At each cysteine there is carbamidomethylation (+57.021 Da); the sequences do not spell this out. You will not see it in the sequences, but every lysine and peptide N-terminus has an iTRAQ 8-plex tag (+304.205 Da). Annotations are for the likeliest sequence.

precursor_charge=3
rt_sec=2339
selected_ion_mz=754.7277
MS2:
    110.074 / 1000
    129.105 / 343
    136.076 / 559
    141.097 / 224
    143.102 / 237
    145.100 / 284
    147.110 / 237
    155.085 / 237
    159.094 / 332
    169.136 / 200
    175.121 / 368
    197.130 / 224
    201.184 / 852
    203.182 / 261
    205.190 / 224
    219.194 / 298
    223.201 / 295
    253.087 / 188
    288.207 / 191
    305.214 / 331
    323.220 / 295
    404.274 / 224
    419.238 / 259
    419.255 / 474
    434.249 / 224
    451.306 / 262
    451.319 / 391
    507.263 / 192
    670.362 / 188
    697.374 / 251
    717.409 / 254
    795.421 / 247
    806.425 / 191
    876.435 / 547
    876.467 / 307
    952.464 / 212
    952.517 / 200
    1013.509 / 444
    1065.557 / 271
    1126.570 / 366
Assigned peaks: 175.121 [y1 +R], 876.435 [y8], 1013.509 [y9 +H], 1126.570 [y10 +L], 419.255 [b1 +N], 1065.557 [b7], 110.074 [imm. H], 305.214 [intact tag]
Top candidate: NPTFMGLALHCIANVGSR, 90%
Molecular formula: C91[13C]7H160N29[15N]O27S2; Monoisotopic mass: 2261.1716 Da; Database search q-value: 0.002; Species: Felis catus; Residues the ladder does not order: P2-L7, C11-S17

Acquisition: Organism(s): Felis catus. Recorded for this sample: time: 7 days post-infection. The sample was digested using trypsin. Mass spectrometer used: TripleTOF 5600.